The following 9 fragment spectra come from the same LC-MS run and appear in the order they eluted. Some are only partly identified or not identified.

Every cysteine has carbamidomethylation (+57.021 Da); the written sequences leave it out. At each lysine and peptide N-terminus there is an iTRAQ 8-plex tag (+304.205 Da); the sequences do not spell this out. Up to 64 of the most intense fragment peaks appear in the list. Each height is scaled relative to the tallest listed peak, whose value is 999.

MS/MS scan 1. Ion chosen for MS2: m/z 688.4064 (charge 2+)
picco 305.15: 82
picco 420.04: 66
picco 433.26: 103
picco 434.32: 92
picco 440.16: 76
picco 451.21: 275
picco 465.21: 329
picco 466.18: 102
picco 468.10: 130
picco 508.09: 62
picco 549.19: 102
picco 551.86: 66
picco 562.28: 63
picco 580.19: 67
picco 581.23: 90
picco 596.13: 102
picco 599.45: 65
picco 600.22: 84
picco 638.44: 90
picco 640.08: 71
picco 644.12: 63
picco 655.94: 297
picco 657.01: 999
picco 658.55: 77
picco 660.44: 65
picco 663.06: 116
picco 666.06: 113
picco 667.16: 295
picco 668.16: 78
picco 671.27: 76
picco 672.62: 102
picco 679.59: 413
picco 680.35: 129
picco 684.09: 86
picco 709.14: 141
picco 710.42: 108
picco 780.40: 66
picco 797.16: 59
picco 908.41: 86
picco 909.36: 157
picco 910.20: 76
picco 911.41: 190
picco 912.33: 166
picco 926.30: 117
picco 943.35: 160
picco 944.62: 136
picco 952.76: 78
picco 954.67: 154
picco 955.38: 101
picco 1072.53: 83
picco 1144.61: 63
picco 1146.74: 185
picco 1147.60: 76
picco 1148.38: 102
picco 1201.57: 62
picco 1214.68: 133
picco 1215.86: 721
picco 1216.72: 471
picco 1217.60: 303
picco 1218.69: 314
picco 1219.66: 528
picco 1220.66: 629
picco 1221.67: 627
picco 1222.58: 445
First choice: YLGETGK (uncertain, 40%)
Marked peaks:
433.26  y1-H2O
440.16  a1
451.21  y1
468.10  b1
508.09  y2
581.23  b2
638.44  b3
679.59  prec-H2O++
908.41  y6

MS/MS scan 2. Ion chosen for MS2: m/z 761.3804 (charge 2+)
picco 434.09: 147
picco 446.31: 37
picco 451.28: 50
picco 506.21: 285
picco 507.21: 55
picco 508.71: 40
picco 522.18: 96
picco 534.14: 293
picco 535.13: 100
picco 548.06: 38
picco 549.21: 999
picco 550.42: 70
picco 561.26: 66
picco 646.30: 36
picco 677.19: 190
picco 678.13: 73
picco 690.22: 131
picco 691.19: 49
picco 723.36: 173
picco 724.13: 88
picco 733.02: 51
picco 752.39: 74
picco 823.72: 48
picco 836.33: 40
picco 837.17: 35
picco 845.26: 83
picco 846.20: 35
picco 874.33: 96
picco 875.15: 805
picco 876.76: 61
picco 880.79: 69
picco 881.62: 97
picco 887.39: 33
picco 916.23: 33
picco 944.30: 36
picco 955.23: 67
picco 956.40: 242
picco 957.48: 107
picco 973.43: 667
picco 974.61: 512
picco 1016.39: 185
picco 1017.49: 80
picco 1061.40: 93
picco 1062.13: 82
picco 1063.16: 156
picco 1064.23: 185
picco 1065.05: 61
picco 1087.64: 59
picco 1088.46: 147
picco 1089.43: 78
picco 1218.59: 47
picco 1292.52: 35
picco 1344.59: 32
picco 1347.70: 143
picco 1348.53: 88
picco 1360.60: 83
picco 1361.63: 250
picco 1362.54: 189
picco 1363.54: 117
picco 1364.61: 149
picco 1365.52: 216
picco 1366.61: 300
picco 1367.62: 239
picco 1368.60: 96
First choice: EDQPLEAMER (secure, 98%)
Elemental formula: C56[13C]7H104N17[15N]O23S; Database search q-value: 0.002; Protein match: LSM1-LSM7 complex subunit LSM1 (LSM1, P47017); Species: Saccharomyces cerevisiae
Marked peaks:
434.09  b1
506.21  y4
507.21  y4 M+1
549.21  b2
677.19  b3
678.13  b3 M+1
752.39  prec-H2O++
845.26  y7
846.20  y7 M+1
887.39  b5
956.40  y8-NH3
957.48  y8-NH3 M+1
973.43  y8
974.61  y8 M+1
1016.39  b6
1017.49  b6 M+1
1087.64  b7
1088.46  y9
1089.43  y9 M+1
1218.59  b8
1347.70  b9
1348.53  b9 M+1

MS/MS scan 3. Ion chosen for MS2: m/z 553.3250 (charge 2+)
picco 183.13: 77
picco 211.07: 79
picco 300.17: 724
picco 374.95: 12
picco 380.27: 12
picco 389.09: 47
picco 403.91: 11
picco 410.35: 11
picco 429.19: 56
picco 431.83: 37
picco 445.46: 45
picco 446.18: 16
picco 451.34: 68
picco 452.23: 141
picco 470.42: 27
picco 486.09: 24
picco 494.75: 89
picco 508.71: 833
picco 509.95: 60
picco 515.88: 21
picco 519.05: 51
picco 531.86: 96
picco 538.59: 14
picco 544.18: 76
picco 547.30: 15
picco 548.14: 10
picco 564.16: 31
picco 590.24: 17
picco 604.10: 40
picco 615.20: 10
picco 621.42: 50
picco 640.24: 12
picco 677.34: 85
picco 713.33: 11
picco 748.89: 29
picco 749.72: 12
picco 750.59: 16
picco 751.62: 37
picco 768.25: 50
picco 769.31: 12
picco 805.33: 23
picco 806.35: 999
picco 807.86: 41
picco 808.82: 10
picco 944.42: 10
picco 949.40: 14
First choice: GTTLEPIA (uncertain, 55%)
Marked peaks:
300.17  y3
429.19  y4
544.18  prec-H2O++
564.16  b3
677.34  b4
806.35  b5

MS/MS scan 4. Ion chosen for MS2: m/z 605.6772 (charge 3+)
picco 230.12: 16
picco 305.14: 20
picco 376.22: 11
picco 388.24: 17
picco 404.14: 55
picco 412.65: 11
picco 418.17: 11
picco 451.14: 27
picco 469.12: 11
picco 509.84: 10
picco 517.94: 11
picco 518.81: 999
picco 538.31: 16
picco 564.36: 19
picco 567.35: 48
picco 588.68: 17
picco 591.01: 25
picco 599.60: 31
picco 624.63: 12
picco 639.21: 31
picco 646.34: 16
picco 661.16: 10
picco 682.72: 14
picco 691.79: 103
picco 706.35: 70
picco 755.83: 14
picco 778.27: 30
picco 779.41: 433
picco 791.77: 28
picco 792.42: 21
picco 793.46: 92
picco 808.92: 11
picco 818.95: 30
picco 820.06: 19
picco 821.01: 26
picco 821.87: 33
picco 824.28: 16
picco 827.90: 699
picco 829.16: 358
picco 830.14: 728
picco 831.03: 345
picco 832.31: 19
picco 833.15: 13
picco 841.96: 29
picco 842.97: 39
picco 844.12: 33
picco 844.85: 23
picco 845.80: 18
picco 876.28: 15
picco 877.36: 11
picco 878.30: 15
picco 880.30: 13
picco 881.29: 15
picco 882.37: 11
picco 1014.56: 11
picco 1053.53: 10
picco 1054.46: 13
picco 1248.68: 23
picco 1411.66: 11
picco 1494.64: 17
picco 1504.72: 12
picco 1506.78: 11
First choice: no reliable match

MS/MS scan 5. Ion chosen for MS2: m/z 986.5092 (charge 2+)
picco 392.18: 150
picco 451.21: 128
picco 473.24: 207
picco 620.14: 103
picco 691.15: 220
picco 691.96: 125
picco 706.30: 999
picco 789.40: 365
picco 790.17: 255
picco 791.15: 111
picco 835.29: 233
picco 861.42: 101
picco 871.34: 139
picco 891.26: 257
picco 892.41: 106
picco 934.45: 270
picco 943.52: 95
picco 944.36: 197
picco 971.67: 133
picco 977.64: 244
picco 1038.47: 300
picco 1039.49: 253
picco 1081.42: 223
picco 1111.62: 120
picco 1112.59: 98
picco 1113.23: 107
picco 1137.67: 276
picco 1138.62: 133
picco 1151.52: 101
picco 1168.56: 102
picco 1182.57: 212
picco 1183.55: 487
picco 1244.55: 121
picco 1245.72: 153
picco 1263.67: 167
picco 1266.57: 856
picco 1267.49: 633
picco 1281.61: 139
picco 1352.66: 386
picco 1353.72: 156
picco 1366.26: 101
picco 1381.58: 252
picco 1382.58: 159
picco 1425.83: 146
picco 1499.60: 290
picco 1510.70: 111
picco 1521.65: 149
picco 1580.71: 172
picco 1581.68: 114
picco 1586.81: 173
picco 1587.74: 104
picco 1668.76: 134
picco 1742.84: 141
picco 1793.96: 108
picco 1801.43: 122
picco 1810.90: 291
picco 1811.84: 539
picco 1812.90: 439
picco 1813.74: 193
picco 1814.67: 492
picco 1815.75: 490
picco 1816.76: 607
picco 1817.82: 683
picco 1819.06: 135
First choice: none found

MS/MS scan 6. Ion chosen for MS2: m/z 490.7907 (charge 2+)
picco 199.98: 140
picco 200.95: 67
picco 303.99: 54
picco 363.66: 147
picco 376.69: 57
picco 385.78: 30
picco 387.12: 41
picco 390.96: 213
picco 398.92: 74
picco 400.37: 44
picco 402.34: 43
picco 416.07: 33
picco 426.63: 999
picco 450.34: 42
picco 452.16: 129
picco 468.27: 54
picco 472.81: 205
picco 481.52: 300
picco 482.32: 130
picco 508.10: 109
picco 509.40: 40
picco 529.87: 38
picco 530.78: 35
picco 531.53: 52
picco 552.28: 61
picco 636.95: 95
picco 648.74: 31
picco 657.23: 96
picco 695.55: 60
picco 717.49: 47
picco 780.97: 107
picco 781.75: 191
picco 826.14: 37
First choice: none found

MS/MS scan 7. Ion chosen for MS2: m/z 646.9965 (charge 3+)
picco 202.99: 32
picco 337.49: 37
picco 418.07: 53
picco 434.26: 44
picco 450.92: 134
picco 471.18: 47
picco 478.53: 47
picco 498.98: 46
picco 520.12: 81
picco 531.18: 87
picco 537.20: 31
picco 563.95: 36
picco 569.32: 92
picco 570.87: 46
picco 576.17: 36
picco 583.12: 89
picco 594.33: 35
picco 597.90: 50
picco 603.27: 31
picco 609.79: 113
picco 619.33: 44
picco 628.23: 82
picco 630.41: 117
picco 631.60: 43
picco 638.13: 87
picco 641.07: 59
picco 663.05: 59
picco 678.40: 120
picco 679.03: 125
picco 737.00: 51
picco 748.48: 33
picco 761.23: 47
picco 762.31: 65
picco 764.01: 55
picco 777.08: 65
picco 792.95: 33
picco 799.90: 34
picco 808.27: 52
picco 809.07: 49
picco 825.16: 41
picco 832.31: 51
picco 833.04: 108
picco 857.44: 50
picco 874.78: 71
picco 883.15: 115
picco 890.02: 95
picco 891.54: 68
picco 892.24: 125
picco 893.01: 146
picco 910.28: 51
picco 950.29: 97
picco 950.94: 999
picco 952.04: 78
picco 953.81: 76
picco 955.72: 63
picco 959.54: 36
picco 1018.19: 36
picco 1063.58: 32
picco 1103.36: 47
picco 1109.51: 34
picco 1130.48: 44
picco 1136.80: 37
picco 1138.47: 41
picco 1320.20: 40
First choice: unknown

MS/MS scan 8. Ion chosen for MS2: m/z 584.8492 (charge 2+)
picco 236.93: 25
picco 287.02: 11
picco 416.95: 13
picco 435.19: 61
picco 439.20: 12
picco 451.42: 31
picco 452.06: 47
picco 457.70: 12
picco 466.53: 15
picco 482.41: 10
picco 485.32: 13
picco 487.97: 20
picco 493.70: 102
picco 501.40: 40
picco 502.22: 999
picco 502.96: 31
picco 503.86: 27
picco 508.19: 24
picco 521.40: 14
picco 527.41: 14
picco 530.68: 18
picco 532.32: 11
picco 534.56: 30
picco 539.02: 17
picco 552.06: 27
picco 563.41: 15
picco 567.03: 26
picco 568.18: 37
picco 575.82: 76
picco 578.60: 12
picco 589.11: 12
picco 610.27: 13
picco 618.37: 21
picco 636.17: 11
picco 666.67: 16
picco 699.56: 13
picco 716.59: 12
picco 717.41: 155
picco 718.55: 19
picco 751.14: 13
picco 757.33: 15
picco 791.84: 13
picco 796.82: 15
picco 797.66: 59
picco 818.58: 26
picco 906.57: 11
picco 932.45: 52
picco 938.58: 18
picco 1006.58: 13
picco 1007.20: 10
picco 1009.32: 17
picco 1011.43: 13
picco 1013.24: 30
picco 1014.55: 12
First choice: unknown

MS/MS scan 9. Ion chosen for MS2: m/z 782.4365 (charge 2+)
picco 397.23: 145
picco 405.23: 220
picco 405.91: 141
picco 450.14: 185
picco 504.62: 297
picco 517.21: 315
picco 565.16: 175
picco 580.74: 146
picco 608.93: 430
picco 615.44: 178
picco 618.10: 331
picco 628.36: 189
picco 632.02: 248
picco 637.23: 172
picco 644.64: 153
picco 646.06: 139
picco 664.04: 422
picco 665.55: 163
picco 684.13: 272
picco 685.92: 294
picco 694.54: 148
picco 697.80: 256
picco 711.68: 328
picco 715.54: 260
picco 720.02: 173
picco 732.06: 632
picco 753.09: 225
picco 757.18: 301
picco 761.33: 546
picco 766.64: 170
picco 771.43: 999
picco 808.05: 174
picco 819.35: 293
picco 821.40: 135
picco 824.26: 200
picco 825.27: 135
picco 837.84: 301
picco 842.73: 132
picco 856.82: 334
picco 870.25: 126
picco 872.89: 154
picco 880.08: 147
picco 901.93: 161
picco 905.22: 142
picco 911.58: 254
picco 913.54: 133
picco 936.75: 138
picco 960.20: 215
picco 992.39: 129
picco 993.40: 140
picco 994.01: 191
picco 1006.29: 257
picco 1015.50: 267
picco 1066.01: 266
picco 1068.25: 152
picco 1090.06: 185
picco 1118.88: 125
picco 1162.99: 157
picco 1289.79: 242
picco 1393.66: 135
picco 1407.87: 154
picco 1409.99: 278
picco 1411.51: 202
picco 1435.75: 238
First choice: unknown

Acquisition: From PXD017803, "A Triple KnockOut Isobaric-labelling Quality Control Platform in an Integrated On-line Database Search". The biological source of the sample is Saccharomyces cerevisiae. The study presents a quality control platform for isobaric-tag (TMTpro) quantification built on a Triple Knock-Out yeast digest standard, in which knockout channels reveal ratio compression from ion interference. Labelled standard digests are acquired with different acquisition methods to compare interference and instrument performance. Yeast digests labelled with TMTpro following the SL-TMT protocol; analysed on Orbitrap Fusion/Fusion Lumos by real-time search SPS-MS3 or high-resolution MS2. The protease used was trypsin. Acquired with CID fragmentation. Low-resolution MS/MS; allow 0.5 m/z on fragment masses.